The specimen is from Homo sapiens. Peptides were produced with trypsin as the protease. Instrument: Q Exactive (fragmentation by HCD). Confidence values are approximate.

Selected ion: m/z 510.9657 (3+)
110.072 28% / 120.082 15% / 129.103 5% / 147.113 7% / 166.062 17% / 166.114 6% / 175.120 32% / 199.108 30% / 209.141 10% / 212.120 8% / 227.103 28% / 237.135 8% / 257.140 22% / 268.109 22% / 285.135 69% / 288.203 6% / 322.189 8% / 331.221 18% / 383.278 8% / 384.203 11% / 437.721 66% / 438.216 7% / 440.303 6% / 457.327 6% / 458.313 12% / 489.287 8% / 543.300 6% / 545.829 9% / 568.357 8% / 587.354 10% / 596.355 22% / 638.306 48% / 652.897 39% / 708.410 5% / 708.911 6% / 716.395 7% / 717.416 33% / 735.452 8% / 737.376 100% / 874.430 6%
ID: PELTLIAHLPDRR 99%
Mods: none
Formula: C68H115N21O19
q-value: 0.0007
From protein: Phosphoenolpyruvate carboxykinase, cytosolic [GTP] (PCK1, P35558)
Location: 214-226
Species: Homo sapiens
Identified fragments: {"imm(H)": 110.072, "y2++": 166.114, "y1": 175.120, "a2": 199.108, "b2": 227.103, "int(IAH)": 322.189, "y2": 331.221, "y8++": 489.287, "y4": 543.300, "y9++": 545.829, "y10++": 596.355, "y11++": 652.897, "y12-H2O++": 708.410, "y12-H2O++ isotope": 708.911, "y12++": 717.416}